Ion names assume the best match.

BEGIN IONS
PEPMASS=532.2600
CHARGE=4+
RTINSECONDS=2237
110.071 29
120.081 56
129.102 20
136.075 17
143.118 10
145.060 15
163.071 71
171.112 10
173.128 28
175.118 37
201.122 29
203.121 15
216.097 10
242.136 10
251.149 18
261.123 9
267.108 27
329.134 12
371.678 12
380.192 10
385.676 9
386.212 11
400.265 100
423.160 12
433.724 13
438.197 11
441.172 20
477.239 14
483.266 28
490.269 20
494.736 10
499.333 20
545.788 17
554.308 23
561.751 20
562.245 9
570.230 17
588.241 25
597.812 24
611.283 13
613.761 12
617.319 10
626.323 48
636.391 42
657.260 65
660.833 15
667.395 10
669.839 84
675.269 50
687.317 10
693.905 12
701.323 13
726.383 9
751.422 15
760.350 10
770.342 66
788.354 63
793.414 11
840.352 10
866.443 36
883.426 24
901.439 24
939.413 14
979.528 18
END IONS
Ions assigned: [(110.07, "imm H"), (120.08, "imm F"), (145.06, "internal SG"), (173.13, "internal SL-CO"), (175.12, "y1"), (201.12, "internal SL"), (216.10, "internal SQ"), (267.11, "b2"), (329.13, "b6-H2O++"), (385.68, "b7-H2O++"), (400.27, "y3"), (423.16, "b4-H2O"), (433.72, "y7++"), (438.20, "b8++"), (441.17, "b4"), (490.27, "y8++"), (499.33, "y4"), (545.79, "y9-NH3++"), (570.23, "b5-H2O"), (588.24, "b5"), (597.81, "y10++"), (617.32, "y11-H2O++"), (626.32, "y11++"), (636.39, "y5"), (657.26, "b6-H2O"), (660.83, "y12-H2O++"), (669.84, "y12++"), (675.27, "b6"), (726.38, "y13++"), (751.42, "y6"), (770.34, "b7-H2O"), (788.35, "b7"), (866.44, "y7"), (979.53, "y8")]
Candidate: HESSFSLSGSQIDDHVPKR
Confidence in the match: 0.99
Calculated mass: 2125.0188 Da; Intensity explained: 69%; Source protein: Dihydropyrimidinase-related protein 5 (DPYSL5, Q9BPU6)

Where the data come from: Sample origin: Homo sapiens. MS2 fragmentation method: HCD.